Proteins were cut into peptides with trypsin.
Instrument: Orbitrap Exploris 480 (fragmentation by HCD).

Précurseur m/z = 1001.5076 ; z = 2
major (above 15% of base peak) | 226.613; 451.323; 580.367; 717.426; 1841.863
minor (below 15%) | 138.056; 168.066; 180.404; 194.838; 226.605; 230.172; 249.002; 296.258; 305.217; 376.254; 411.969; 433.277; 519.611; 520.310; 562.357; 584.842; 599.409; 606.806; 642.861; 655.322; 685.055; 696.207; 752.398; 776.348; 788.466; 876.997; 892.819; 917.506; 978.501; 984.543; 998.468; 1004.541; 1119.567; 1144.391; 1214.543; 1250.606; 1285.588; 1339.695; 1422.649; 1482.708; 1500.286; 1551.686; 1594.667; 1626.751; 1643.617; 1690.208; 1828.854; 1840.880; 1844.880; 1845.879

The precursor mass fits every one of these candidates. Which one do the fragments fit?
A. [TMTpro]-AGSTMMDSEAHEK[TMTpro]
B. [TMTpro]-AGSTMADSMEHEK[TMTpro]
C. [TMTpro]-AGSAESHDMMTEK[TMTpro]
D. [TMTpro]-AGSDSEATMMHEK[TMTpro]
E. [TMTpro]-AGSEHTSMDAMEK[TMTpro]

A, peptide [TMTpro]-AGSTMMDSEAHEK[TMTpro]. Matched ions (b and y): 20 for A, 14 for B, 10 for C, 12 for D and 10 for E.

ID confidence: secure
Peak labels: cleaved tag = 305.217 | b1 = 376.254 | b2 = 433.277 | y1 = 451.323 | b3 = 520.310 | y2-18 = 562.357 | y2 = 580.367 | y3 = 717.426 | b5 = 752.398 | b12(2+) = 776.348 | y4 = 788.466 | y5 = 917.506 | b7 = 998.468 | y6 = 1004.541 | y7 = 1119.567 | b9 = 1214.543 | y8 = 1250.606 | b10 = 1285.588 | b11 = 1422.649 | y10 = 1482.708 | b12 = 1551.686 | y12 = 1626.751